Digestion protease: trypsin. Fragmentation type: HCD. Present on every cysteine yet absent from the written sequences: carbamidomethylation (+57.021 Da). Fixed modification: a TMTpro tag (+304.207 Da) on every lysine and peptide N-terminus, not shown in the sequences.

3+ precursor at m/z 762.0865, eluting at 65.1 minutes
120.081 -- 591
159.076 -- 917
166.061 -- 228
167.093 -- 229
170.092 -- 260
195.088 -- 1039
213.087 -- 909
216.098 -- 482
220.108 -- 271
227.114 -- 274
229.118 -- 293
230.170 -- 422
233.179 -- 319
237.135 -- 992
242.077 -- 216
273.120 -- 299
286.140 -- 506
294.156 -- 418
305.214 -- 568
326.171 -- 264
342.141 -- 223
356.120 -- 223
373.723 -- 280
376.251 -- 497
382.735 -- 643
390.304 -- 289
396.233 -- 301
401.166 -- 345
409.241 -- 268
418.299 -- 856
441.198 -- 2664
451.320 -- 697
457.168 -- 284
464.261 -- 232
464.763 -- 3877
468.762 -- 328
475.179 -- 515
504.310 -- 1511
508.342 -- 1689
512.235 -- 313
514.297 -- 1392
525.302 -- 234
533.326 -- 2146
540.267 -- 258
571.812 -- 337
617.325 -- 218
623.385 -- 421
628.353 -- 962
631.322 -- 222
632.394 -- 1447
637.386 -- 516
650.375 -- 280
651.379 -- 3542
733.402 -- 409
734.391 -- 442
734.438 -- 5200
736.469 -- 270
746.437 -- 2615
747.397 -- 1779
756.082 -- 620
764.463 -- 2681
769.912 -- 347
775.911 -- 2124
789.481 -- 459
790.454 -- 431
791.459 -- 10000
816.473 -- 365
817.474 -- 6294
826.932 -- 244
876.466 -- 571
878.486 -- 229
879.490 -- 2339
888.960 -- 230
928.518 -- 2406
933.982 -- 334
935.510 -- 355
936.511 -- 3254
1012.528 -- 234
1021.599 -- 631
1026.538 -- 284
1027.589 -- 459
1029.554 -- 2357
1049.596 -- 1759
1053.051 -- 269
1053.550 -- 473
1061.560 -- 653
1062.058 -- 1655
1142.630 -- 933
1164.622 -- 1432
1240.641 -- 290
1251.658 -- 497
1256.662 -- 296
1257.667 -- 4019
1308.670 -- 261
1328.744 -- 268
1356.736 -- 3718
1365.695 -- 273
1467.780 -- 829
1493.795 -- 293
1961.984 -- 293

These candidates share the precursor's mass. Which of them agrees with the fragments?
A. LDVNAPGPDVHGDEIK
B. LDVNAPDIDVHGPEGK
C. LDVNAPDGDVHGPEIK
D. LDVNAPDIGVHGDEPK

The peptide is LDVNAPDIDVHGPEGK (B).

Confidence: 99%
Annotated peaks: y_1 451.320; y_2 508.342; y_3 637.386; y_4 734.438; y_5 791.459; y_5(2+) 396.233; y_6 928.518; y_6(2+) 464.763; y_7 1027.589; y_7(2+) 514.297; y_8(2+) 571.812; y_9(2+) 628.353; y_11 1467.780; y_11(2+) 734.391; y_12(2+) 769.912; y_13(2+) 826.932; y_14(2+) 876.466; y_15(2+) 933.982; b_1 418.299; b_2 533.326; b_3 632.394; b_4 746.437; b_5 817.474; b_7 1029.554; b_8 1142.630; b_9 1257.667; b_10 1356.736; b_11 1493.795; b_11(2+) 747.397; b_12(2+) 775.911; b_14(2+) 888.960; b_7-NH3 1012.528; b_9-NH3 1240.641; a_1 390.304; a_5 789.481; a_10 1328.744; p-H2O(3+) 756.082; internal-HG-CO 167.093; internal-HG 195.088; internal-PD 213.087; internal-DI 229.118; internal-VH 237.135; internal-VHG 294.156; internal-PDI 326.171; internal-PDID 441.198; internal-PDIDV 540.267; whole tag 305.214